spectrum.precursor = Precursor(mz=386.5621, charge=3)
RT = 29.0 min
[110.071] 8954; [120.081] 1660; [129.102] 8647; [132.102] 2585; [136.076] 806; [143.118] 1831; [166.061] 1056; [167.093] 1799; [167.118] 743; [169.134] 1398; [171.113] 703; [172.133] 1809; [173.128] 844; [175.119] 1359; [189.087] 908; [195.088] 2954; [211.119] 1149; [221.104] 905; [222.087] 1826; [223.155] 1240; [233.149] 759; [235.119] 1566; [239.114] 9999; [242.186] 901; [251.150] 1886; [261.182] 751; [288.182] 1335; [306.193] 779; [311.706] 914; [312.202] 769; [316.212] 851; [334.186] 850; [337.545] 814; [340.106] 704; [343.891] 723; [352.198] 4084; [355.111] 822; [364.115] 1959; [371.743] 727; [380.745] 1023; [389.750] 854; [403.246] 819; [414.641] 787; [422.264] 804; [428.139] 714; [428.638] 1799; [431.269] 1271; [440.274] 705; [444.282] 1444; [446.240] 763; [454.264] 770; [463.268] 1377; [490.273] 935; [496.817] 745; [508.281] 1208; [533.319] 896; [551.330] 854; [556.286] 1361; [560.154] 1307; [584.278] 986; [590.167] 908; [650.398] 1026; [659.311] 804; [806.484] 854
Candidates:
1) THLKAVKM(+15.99)TL (confidence 99%)
Elemental formula: C51H92N14O14S
Explained intensity: 42%
Protein: Small nuclear ribonucleoprotein Sm D1 (SNRPD1, P62314)
Location: 38-47
Organism: Homo sapiens
Precursor neutral mass: 1156.664 Da
Stretches of unproven order: T1-H2, K4-A5
Peak labels:
* 110.071 = immonium H
* 132.102 = y1
* 211.119 = a2
* 221.104 = b2-H2O
* 233.149 = y2
* 239.114 = b2
* 334.186 = b3-H2O
* 352.198 = b3
* 380.745 = b7-H2O++
* 389.750 = b7++
* 444.282 = y4-CH4SO
* 446.240 = int(AVKM(+15.99))
* 454.264 = b8-H2O++
* 463.268 = b8++
* 490.273 = y4-H2O
* 508.281 = y4
* 533.319 = b5-H2O
* 551.330 = b5
* 650.398 = b6
* 806.484 = y7

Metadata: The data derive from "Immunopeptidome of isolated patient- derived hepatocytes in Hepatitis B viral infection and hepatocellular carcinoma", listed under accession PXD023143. Origin (species): Homo sapiens. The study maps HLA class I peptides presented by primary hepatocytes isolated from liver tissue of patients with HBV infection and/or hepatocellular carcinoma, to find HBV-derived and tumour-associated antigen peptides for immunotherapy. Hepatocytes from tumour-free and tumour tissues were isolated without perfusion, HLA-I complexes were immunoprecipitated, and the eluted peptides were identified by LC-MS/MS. No protease digestion was performed before the peptides were measured. How were the spectra acquired? On Orbitrap Fusion Lumos, using HCD.